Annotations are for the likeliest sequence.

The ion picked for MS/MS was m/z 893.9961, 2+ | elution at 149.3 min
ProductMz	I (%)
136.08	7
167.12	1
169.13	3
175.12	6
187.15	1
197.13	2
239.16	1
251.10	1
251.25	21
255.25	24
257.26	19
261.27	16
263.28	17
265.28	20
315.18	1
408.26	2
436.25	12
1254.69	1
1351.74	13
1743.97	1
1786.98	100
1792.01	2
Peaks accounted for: {"y1": 175.12, "y10": 1254.69, "y11": 1351.74, "b1": 436.25, "a1": 408.26, "p": 1786.98, "imm(Y)": 136.08}
Likeliest peptide: [TMTpro]-MPPYTIVYFPVR (high)
Modifications: a TMTpro tag on the N-terminus
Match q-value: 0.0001
Protein match: Glutathione S-transferase (Gstp1, A0A8C2MT86)
Protein positions: 1-12

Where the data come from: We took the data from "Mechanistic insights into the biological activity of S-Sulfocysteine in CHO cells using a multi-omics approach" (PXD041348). This sample is of Cricetulus griseus origin. The study examines how S-sulfocysteine, a cysteine derivative used in feeds, is taken up and metabolized by antibody-producing CHO-K1 GS cells during a fed-batch process. Cells fed cysteine or S-sulfocysteine were sampled over culture days for metabolomics and TMT-based proteomics. These runs are high-pH fractions of one TMT-multiplexed day-10 proteome sample. Experimental condition: run type: fraction series; strain: CHO-K1 GS; material: cells; extract: tryptic peptides, high pH reversed-phase fraction; fraction: fraction 4. Digestion was done with trypsin. The mass spectrometer used for acquisition was timsTOF Pro.